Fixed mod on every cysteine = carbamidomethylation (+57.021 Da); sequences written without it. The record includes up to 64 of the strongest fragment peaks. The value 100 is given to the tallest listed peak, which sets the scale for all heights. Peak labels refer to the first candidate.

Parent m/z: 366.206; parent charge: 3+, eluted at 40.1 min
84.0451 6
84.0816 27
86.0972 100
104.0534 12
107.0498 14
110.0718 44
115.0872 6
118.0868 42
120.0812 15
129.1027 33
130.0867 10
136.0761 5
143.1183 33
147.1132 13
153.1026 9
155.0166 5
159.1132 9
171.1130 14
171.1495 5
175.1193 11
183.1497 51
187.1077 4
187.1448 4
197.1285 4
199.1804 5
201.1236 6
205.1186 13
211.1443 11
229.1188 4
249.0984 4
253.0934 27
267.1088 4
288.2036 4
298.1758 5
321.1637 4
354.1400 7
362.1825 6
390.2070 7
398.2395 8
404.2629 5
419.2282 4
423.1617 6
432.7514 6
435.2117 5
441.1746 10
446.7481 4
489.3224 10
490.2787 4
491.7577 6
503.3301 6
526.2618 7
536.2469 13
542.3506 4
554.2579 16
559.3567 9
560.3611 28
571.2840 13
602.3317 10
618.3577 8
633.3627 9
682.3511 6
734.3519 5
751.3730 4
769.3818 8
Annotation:
118.0868  y1
205.1186  y2
253.0934  b2
354.1400  b3
441.1746  b4
554.2579  b5
682.3511  b6
390.2070  b7(2+)
446.7481  b8(2+)
187.1077  y2-H2O
423.1617  b4-H2O
536.2469  b5-H2O
526.2618  a5
298.1758  int(PIS)
84.0816  Imm-K-NH3
86.0972  Imm-L/I
110.0718  Imm-H
Candidates, best first:
* HDTSLKPISV 99%
PTMs: none | Chemical formula: C48H81N13O16 | Explained intensity: 42% | Backbone bonds with an ion: 8 of 9 | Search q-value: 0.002 | Protein: Carbonic anhydrase 1 (CA1, P00915) | Location: 41-50 | Measured neutral mass: 1095.596 Da | Residues the ladder does not order: H1-D2

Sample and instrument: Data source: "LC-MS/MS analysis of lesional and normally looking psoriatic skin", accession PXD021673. The sample comes from Homo sapiens. Protease for the digest: trypsin. MS2 spectra: HCD, acquired on Q Exactive.